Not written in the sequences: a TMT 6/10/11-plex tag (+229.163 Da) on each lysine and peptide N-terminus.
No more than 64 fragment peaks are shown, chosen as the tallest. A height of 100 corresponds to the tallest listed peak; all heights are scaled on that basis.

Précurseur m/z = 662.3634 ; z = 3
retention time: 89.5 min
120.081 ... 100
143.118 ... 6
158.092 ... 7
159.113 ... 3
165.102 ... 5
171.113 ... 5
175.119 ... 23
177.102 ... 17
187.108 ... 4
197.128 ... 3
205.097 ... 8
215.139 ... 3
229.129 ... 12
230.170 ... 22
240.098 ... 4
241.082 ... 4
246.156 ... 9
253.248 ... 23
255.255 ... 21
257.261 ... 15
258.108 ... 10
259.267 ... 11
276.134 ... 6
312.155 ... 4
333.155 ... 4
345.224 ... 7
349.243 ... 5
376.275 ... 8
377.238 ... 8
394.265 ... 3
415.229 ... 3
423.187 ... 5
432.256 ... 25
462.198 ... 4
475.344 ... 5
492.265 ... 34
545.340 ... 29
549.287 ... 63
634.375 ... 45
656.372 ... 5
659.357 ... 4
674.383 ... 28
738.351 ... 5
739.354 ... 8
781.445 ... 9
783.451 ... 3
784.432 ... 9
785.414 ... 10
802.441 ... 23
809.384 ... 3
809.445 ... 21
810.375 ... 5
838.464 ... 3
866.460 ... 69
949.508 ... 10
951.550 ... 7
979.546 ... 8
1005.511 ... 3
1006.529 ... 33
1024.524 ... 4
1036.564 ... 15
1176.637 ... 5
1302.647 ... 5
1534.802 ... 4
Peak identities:
  175.119 y1+
  246.156 y2+
  345.224 y3+
  432.256 y4+
  545.340 y5+
  674.383 y6+
  802.441 y7+
  949.508 y8+
  1006.529 y9+
  1176.637 y11+
  377.238 b1+
  492.265 b2+
  549.287 b3+
  809.445 b5+
  866.460 b6+
  979.546 b7+
  1036.564 b8+
  158.092 y1-NH3+
  229.129 y2-NH3+
  415.229 y4-NH3+
  656.372 y6-H2O+
  784.432 y7-H2O+
  785.414 y7-NH3+
  349.243 a1+
  781.445 a5+
  838.464 a6+
  951.550 a7+
  143.118 internal-GI-CO
  159.113 internal-SV-CO
  171.113 internal-GI
  177.102 internal-FG-CO
  187.108 internal-SV
  205.097 internal-FG
  240.098 internal-QE-H2O
  258.108 internal-QE
  276.134 internal-FQ
  333.155 internal-GFQ
  462.198 internal-GFQE
  120.081 immonium F
  230.170 cleaved tag
Possible identities:
  FDGIFGLGFQEISVAR, secure
PTMs: only the fixed ones
Calculated monoisotopic mass: 1984.0621 Da
Intensity explained: 77%
Bonds covered: 14 of 15
Protein match: Aspartic proteinase (KIW84_030721, A0A9D4XQI1)
Protein positions: 190-205

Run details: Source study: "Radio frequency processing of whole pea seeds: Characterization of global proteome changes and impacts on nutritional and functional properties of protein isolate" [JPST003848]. The specimen is from Lathyrus oleraceus subsp. oleraceus. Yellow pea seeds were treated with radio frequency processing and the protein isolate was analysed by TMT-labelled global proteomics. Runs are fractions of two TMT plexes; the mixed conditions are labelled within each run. The peptides come from proteins digested with trypsin. MS/MS acquired on Q Exactive.